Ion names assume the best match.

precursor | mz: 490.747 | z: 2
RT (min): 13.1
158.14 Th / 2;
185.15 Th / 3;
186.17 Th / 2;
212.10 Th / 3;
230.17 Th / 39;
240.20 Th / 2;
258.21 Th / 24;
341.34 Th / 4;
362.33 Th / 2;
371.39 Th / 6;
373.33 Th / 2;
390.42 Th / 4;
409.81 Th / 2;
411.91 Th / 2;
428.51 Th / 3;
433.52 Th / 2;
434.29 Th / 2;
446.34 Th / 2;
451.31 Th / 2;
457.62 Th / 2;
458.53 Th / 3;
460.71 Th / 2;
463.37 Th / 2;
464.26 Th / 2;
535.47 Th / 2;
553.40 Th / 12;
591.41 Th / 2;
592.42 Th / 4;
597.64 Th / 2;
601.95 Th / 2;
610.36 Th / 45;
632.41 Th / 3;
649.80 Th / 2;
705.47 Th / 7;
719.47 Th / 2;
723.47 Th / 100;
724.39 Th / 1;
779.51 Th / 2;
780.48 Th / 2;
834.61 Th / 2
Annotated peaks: 341.34 [y(3) +GHK], 553.40 [y(5) +PD], 610.36 [y(6) +G], 723.47 [y(7) +I], 411.91 [y(8)++ +V], 258.21 [b(2) +(cam)-TV], 371.39 [b(3) +I], 428.51 [b(4) +G], 592.42 [y(6)-H2O], 705.47 [y(7)-H2O], 230.17 [a(2)], 724.39 [y(7) iso1]
Suggested sequence: (cam)-TVIGPDGHK [80%]; or something else [20%]

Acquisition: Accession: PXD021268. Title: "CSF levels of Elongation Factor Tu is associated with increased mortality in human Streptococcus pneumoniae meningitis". The sample comes from Homo sapiens. Cleavage enzyme: trypsin. MS2 spectra: CID, acquired on LTQ Orbitrap. Low-resolution MS/MS; allow 0.5 m/z on fragment masses.